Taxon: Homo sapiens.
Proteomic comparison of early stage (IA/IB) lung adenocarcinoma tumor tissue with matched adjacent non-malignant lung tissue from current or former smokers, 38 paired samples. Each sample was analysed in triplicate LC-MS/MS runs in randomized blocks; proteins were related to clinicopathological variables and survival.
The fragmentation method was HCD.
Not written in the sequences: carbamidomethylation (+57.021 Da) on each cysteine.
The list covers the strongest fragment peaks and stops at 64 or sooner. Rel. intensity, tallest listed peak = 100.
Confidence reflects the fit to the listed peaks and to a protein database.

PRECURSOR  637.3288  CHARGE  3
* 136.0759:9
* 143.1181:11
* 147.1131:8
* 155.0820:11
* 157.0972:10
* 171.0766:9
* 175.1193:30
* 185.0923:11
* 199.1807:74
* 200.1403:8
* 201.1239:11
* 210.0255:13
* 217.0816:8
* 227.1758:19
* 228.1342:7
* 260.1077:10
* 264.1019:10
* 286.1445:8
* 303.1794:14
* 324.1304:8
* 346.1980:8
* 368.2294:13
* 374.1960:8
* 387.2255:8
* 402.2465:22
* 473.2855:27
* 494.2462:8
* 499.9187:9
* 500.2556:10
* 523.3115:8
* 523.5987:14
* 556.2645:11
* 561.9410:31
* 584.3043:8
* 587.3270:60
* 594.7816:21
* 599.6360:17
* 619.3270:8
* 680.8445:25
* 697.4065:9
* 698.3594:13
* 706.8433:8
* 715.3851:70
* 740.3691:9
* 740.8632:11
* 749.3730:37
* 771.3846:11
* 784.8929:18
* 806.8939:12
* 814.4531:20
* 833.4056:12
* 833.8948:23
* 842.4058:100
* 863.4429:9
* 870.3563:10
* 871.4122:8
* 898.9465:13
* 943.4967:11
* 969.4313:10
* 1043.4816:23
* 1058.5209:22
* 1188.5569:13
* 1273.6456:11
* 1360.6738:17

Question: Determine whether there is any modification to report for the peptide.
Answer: Yes. To report: deamidation on N3.

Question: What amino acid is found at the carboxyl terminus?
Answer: Arginine (R)

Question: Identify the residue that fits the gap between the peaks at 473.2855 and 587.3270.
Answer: The separation is 114.0415, consistent with asparagine (N) at residue mass 114.0429.

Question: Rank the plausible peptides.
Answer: {"LLN[Deamidated]AHSSKDEVQNAVQR": "secure, 99%"}

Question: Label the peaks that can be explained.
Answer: y1+ 175.12, a2+ 199.18, internal VQ-CO 200.14, b2+ 227.18, internal VQ 228.13, y2+ 303.18, internal N[Deamidated]AH 324.13, y3+ 402.25, y4+ 473.29, y14+++ 523.60, y15+++ 561.94, y5+ 587.33, y16+++ 599.64, y12++ 680.84, y6-NH3+ 698.36, y6+ 715.39, y13-H2O++ 740.37, y13-NH3++ 740.86, y13++ 749.37, y14++ 784.89, y7+ 814.45, y15-H2O++ 833.41, y15-NH3++ 833.89, y15++ 842.41, y16++ 898.95, y8+ 943.50, y9+ 1058.52, y11+ 1273.65, y12+ 1360.67